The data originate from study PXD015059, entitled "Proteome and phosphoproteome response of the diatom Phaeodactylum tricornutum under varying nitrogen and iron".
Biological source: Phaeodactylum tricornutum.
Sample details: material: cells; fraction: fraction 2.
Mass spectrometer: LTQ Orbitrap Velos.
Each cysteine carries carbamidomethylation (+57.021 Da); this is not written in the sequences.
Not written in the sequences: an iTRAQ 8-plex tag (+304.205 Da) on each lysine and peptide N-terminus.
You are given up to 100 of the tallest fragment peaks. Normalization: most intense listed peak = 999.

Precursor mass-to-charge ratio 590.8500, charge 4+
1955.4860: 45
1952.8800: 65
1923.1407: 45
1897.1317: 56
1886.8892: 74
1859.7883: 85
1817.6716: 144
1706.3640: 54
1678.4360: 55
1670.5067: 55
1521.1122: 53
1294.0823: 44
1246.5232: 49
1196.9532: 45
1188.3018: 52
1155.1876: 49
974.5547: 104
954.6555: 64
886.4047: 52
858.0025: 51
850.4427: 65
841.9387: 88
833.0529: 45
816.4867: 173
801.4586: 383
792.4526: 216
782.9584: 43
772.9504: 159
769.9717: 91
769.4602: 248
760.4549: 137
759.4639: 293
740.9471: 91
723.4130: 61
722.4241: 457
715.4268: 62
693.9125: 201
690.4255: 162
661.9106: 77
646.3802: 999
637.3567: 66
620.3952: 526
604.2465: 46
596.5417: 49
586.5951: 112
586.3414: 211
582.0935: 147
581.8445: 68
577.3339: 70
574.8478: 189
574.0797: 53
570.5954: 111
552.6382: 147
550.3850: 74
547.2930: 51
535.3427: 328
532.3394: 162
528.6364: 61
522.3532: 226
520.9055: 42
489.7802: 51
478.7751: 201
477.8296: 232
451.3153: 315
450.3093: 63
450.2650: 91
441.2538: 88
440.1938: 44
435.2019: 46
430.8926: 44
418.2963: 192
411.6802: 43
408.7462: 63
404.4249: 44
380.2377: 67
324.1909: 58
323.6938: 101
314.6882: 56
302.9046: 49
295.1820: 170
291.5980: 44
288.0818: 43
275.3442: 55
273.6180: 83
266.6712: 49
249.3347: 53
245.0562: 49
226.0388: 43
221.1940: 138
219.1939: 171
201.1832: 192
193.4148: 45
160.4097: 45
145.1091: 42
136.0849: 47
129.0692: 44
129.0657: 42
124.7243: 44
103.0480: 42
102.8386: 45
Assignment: LNGGLGTGM(ox)GLDKAK, almost certain
PTMs: oxidation on M9
Molecular formula: C81[13C]21H178N27[15N]3O30S
Calculated monoisotopic mass: 2359.3661 Da
Mass error: +2.0 ppm
Matched intensity: 56%
Residues whose order the peaks leave open: G10-L11
Matched peaks:
b1: 418.30
y1: 451.32
y3^2+: 477.83
y2: 522.35
b2: 532.34
y4^2+: 535.34
precursor-CH4SO^4+: 574.85
precursor-H2O^4+: 586.34
precursor-NH3^4+: 586.60
y6^2+: 620.40
b4: 646.38
y7-CH4SO^2+: 661.91
y8-CH4SO^2+: 690.43
y7^2+: 693.91
y8^2+: 722.42
y9-CH4SO^2+: 740.95
b5: 759.46
b5 13C: 760.45
y10-CH4SO^2+: 769.46
y10-CH4SO^2+ 13C: 769.97
y9^2+: 772.95
y10-H2O^2+: 792.45
y10^2+: 801.46
b6: 816.49
y11^2+: 858.00
y3: 954.66
b8: 974.55